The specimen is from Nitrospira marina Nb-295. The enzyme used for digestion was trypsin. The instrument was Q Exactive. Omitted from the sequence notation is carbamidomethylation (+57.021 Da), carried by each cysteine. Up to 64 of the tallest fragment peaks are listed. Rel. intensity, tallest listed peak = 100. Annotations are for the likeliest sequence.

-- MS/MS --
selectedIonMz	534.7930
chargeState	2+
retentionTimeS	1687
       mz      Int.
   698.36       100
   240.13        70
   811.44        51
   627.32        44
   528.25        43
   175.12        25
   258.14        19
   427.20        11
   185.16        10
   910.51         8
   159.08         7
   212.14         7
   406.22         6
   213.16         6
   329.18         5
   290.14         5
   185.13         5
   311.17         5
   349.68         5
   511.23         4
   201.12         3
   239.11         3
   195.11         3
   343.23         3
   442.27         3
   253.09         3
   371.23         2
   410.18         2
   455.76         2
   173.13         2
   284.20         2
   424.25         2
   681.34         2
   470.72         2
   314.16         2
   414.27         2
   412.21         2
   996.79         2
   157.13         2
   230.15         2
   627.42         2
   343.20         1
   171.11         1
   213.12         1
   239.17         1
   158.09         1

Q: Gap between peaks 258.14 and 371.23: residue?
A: It works out to 113.09, which fits leucine or isoleucine (L/I) (residue mass 113.08).

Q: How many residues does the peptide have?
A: Number of residues: 10.

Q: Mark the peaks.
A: [(698.36, "y6"), (240.13, "b3-H2O"), (811.44, "y7"), (627.32, "y5"), (528.25, "y4"), (175.12, "y1"), (258.14, "b3"), (427.20, "y3"), (185.16, "internal VI-CO"), (910.51, "y8"), (159.08, "b2"), (406.22, "y7++"), (213.16, "internal VI"), (290.14, "y2"), (185.13, "internal IA"), (349.68, "y6++"), (511.23, "y4-NH3"), (201.12, "internal TV"), (239.11, "internal TH"), (343.23, "a4"), (442.27, "b5"), (253.09, "internal HD"), (371.23, "b4"), (410.18, "y3-NH3"), (455.76, "y8++"), (173.13, "internal TV-CO"), (284.20, "internal VIA"), (424.25, "b5-H2O"), (681.34, "y6-NH3"), (314.16, "y5++"), (414.27, "a5"), (157.13, "internal IA-CO"), (230.15, "a3"), (171.11, "internal AV"), (158.09, "y1-NH3")]

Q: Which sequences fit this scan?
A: GTVIAVTHDR [very high, 99%]

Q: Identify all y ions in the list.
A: y1, y2, y3, y4, y5, y6, y7 and y8.

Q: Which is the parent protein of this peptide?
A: Energy-dependent translational throttle protein EttA (yjjK, A0A0K2GK24, Nitrospira moscoviensis), residues 215 to 224 (not unique: other genes encoding it, 2).

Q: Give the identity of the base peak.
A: That peak, m/z 698.36, is y6: the last 6 residues (AVTHDR), charge 1+.